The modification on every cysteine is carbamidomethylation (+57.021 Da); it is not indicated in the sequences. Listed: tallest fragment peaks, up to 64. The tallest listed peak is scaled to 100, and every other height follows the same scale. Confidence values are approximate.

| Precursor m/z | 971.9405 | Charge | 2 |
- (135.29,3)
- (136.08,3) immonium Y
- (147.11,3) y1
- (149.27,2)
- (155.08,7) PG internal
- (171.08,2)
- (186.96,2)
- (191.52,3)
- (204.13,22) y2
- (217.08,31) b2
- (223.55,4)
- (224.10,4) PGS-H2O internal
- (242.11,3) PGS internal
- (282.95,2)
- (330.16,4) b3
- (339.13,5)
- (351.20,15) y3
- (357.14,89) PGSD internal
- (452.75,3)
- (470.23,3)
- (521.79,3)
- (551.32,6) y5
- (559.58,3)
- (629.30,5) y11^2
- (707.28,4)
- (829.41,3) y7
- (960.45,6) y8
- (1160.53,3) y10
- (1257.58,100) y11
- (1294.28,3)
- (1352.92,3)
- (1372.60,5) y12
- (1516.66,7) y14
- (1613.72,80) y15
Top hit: TDLPGSDPAEMYDSLFGK
Confidence in the match: confident
Mods: none; Molecular formula: C85H127N19O31S; Calculated mass: 1941.8666 Da; Intensity explained: 90%; Backbone bonds with an ion: 12 of 17; Protein match: Beta-lactamase-like protein (gloB, A0A060HLI7); Residues: 141-158; Precursor neutral mass: 1941.866 Da

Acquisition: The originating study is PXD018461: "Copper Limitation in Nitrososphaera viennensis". Source organism: Nitrososphaera viennensis EN76. enzyme=trypsin. Analysis was carried out on Q Exactive Plus. Fragment m/z values are singly charged equivalents where a charge could be assigned, and as recorded otherwise.